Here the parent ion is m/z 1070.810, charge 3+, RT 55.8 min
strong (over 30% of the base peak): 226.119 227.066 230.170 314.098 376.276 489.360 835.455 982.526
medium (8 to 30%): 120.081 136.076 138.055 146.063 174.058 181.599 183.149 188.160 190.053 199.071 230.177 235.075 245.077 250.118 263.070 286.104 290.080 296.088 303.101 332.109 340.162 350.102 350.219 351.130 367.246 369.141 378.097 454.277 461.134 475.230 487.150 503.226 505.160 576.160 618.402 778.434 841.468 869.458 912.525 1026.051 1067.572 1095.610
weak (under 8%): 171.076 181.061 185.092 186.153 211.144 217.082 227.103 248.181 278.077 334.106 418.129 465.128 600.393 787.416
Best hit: [+42.0106]-MEDSMDM[+15.9949]DM[+15.9949]SPLRPQNYLFGC[+57.0215]ELK[+229.1629] (40%); alternatively [+42.0106]-MEDSM[+15.9949]DM[+15.9949]DMSPLRPQNYLFGC[+57.0215]ELK[+229.1629] (30%); alternatively [+42.0106]-MEDSM[+15.9949]DMDM[+15.9949]SPLRPQNYLFGC[+57.0215]ELK[+229.1629] (30%)
The site of the modification is ambiguous.
From protein: Nucleophosmin (Npm1, P13084)
Protein positions: 1-24
Organism: Rattus norvegicus
Peaks accounted for under the best match: 376.276 y1; 489.360 y2; 618.402 y3; 778.434 y4; 835.455 y5; 982.526 y6; 1095.610 y7; 1026.051 y15²⁺; 174.058 b1; 303.101 b2; 418.129 b3; 505.160 b4; 600.393 y3-H2O; 487.150 b4-H2O; 146.063 a1; 314.098 int EDS-H2O; 332.109 int EDS; 334.106 int DSM; 340.162 int PQN; 350.102 int DM[+15.9949]S; 367.246 int PLR; 378.097 int DM[+15.9949]D; 454.277 int SPLR; 503.226 int PQNY; 120.081 immonium F; 136.076 immonium Y; 230.170 intact tag

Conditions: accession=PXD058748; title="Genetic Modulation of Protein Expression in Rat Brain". The biological source of the sample is Rattus norvegicus. Conditions of this sample: material: whole brain. Proteolytic enzyme: trypsin. Peptides were fragmented with HCD and the spectra were recorded on Orbitrap Fusion.